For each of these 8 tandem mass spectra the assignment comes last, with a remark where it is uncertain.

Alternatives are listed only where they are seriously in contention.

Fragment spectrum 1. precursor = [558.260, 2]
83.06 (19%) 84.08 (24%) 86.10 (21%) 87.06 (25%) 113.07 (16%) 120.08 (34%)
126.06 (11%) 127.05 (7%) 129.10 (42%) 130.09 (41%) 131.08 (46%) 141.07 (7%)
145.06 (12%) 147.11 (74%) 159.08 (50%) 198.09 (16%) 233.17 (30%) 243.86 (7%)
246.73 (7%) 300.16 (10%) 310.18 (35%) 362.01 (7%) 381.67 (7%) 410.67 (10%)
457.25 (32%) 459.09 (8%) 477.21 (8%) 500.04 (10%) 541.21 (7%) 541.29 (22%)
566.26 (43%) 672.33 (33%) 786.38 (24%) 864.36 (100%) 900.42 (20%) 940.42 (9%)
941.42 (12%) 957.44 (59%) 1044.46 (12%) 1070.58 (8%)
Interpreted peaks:
84.08	imm K-NH3
87.06	imm N
120.08	imm F
127.05	int. SG-H2O
129.10	y1-H2O
130.09	y1-NH3
131.08	a2
141.07	b2-H2O
145.06	int. SG
147.11	y1
159.08	b2
198.09	b3-H2O
310.18	y2
457.25	y3
477.21	int. NSQF
672.33	y5
786.38	y6
900.42	y7
940.42	y8-NH3
957.44	y8
1044.46	y9
Call: ASGNNSQFYK (0.99)

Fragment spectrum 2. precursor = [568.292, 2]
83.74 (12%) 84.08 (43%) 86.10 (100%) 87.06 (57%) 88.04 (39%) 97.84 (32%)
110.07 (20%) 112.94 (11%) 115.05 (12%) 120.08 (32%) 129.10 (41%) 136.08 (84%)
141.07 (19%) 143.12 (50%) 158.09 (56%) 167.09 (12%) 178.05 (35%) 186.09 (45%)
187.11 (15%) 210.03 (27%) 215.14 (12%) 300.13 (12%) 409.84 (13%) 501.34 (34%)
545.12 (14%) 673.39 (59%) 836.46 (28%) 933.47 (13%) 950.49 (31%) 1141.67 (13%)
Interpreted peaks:
84.08	imm K-NH3
86.10	imm L/I
87.06	a1
88.04	imm D
129.10	y1-H2O
136.08	imm Y
158.09	a2
186.09	b2
300.13	b3
501.34	y5
673.39	y7
836.46	y8
933.47	y9-NH3
950.49	y9
Call: NANYGDLGALK (0.90)

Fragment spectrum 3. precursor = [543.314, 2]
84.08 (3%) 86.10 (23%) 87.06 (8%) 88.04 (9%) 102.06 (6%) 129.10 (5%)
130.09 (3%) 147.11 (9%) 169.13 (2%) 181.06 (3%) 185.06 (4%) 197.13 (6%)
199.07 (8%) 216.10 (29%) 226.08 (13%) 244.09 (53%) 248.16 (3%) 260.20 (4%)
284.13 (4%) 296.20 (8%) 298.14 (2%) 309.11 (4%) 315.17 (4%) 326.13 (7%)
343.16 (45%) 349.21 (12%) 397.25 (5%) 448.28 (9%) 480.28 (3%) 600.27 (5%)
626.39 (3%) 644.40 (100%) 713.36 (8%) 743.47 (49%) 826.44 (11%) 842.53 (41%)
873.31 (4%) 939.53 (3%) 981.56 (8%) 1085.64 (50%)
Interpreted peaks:
84.08	imm K-NH3
87.06	a1
102.06	imm E
129.10	y1-H2O
130.09	y1-NH3
147.11	y1
169.13	int. VP-CO
197.13	int. VP
216.10	a2
226.08	b2-H2O
244.09	b2
248.16	y2
296.20	int. VVP
315.17	a3
326.13	b3-NH3
343.16	b3
349.21	y3
397.25	int. PVVT
448.28	y4
626.39	y6-H2O
644.40	y6
743.47	y7
842.53	y8
Call: NEVVPVVTTK (0.99)

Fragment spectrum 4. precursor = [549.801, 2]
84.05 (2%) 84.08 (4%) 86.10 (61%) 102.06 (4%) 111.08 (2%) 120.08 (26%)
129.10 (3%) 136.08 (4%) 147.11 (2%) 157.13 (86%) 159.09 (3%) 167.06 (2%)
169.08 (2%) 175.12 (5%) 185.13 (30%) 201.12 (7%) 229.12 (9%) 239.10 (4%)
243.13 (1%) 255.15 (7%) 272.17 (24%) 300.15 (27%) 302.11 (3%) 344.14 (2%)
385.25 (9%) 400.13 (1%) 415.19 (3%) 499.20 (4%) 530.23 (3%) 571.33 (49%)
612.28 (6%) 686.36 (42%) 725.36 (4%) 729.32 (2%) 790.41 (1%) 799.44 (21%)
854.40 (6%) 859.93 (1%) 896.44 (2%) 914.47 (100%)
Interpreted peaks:
86.10	imm L/I
157.13	a2
159.09	imm W
175.12	y1
185.13	b2
201.12	int. ID-CO
229.12	int. ID
255.15	y2-NH3
272.17	y2
300.15	b3
302.11	int. DW
344.14	int. DLD
385.25	y3
571.33	y4
686.36	y5
799.44	y6
914.47	y7
Call: AIDLDWIPR (0.99)

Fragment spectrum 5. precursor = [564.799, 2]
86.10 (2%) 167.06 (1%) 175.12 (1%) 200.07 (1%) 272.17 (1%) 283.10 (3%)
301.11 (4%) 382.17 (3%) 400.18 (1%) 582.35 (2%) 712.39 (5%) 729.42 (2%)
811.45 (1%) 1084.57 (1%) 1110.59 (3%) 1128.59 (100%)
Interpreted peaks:
86.10	imm L/I
175.12	y1
1128.59	precursor
Call: RDISYRYR (0.60); something else (0.40)

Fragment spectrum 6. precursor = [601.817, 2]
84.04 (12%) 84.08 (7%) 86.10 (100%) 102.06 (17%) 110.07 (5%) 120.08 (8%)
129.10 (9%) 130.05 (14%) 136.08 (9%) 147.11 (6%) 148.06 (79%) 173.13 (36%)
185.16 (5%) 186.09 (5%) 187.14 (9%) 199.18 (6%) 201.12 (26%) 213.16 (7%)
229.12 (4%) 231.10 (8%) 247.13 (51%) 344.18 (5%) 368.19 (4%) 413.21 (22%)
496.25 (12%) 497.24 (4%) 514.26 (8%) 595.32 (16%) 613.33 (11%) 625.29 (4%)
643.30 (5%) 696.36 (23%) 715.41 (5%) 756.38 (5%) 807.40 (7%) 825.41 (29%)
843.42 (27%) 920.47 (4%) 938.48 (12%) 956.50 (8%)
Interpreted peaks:
84.04	imm E-H2O
86.10	imm L/I
102.06	imm E
130.05	y1-H2O
148.06	y1
173.13	a2
185.16	int. IV-CO
186.09	int. GQ
201.12	b2
213.16	int. IV
229.12	y2-H2O
231.10	int. TE
247.13	y2
344.18	int. TEI
368.19	b5-H2O
496.25	b6-H2O
497.24	b6-NH3
514.26	b6
595.32	b7-H2O
613.33	b7
696.36	b8-H2O
825.41	b9-H2O
843.42	b9
938.48	b10-H2O
956.50	b10
Call: TVGAGQVTEIVE (0.99)

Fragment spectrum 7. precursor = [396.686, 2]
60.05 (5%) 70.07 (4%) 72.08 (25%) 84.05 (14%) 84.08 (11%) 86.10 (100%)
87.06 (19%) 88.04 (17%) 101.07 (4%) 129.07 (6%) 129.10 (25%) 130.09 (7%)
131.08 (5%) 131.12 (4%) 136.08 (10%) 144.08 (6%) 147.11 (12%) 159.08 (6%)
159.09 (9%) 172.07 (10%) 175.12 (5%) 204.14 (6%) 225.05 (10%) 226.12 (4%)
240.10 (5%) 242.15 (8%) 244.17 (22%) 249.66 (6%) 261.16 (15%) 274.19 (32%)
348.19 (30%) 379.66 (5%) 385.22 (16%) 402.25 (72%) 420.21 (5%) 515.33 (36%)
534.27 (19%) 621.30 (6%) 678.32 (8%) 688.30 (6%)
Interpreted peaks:
60.05	imm S
84.08	imm K-NH3
87.06	a1
129.10	y1-H2O
130.09	y1-NH3
144.08	a2
147.11	y1
159.09	imm W
172.07	b2
204.14	y2
261.16	y3
348.19	y4
534.27	y5
621.30	y6
678.32	y7
Call: NGSWSGGK (0.99)

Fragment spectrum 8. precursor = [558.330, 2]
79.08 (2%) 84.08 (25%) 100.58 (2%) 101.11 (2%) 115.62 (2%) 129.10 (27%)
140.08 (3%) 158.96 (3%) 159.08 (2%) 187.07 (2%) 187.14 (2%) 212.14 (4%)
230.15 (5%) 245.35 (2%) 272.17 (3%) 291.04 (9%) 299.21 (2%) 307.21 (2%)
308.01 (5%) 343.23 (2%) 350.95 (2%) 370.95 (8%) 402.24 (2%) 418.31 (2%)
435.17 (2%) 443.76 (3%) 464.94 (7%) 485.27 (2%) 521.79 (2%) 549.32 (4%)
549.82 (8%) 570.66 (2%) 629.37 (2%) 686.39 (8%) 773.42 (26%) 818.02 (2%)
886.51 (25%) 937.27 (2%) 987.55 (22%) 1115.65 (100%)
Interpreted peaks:
84.08	imm K-NH3
101.11	a1
212.14	b2-H2O
230.15	b2
272.17	y2
343.23	b3
443.76	y9²⁺
485.27	y10-H2O²⁺
549.32	precursor-H2O²⁺
549.82	precursor-NH3²⁺
629.37	y6
686.39	y7
773.42	y8
886.51	y9
987.55	y10
1115.65	precursor
Call: KTISGSAAKPR (0.99)

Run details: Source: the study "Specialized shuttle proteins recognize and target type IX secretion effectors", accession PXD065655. Sample from Flavobacterium johnsoniae. Protease: trypsin. Acquired on Q Exactive Plus. The peak lists were processed by MaxQuant, which moves fragments of known charge to their 1+ m/z.